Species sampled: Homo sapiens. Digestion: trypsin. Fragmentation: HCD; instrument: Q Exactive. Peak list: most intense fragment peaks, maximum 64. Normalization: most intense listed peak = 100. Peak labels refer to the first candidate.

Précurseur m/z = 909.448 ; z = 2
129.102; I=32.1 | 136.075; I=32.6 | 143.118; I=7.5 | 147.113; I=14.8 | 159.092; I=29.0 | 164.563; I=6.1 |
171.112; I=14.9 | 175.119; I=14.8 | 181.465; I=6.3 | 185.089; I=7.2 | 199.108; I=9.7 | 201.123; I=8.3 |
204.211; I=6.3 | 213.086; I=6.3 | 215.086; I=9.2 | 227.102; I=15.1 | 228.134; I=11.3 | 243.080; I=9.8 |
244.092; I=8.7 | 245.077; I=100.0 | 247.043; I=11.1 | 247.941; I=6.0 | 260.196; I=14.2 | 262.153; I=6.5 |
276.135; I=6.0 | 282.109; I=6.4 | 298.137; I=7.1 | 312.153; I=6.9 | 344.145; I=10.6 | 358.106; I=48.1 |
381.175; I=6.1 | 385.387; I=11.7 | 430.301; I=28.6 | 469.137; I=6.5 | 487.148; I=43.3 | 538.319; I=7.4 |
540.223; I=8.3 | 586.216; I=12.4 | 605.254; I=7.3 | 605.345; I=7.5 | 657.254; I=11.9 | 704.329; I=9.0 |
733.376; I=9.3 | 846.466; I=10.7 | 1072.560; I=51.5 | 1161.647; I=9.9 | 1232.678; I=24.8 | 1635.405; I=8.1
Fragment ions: 147.113 -> y1 +K, 260.196 -> y2 +L, 430.301 -> y4 +AV, 1161.647 -> y10, 1232.678 -> y11 +A, 243.080 -> b2 +C[+39.9949]V, 358.106 -> b3 +D, 487.148 -> b4 +E, 586.216 -> b5 +V, 657.254 -> b6 +A, 129.102 -> y1-H2O, 469.137 -> b4-H2O, 215.086 -> a2, 344.145 -> internal VDE
Candidate sequences:
1. C[+39.9949]VDEVAFQEEVVAVLK (0.75)